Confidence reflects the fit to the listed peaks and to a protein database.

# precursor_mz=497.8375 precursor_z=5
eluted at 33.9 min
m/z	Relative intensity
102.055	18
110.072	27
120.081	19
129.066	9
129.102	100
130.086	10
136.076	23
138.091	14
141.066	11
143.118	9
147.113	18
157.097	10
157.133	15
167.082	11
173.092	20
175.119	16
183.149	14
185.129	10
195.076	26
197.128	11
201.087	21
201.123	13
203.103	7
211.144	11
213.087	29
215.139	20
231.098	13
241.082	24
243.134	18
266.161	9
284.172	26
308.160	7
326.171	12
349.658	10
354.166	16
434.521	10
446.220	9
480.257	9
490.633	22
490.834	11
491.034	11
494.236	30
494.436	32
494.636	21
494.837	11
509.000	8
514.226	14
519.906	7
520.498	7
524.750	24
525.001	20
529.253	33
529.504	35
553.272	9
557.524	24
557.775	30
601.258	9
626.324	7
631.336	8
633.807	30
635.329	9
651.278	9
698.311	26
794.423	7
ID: EEIEALKDQKPLM[+15.9949]DMPSDDHK 0.50 / EEIEALKDQKPLMDM[+15.9949]PSDDHK 0.40
Too few site-determining ions to place the modification firmly.
Species: Bacillus subtilis
Precursor neutral mass: 2484.151 Da
Explained peaks under the best match: 102.055 = a1, 110.072 = immonium H, 129.102 = y1-H2O, 130.086 = y1-NH3, 147.113 = y1, 231.098 = a2, 241.082 = b2-H2O, 266.161 = y2-H2O, 284.172 = y2, 349.658 = y6++, 354.166 = b3-H2O, 434.521 = y11+++, 446.220 = y19^5, 494.236 = precursor-H2O^5, 494.436 = precursor-NH3^5, 494.636 = precursor-NH3^5 M+1, 494.837 = precursor-NH3^5 M+2, 514.226 = y4, 519.906 = y13+++, 601.258 = y5, 651.278 = y11++, 698.311 = y6

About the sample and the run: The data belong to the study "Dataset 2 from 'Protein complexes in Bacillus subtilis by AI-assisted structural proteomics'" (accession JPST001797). Sample: Bacillus subtilis subsp. subtilis str. 168. Experimental condition: strain: 168; material: cell debris (insoluble fraction); treatment: in-cell crosslinking with DSSO; fraction: SCX 13. Protease for the digest: trypsin. The data come from Q Exactive HF.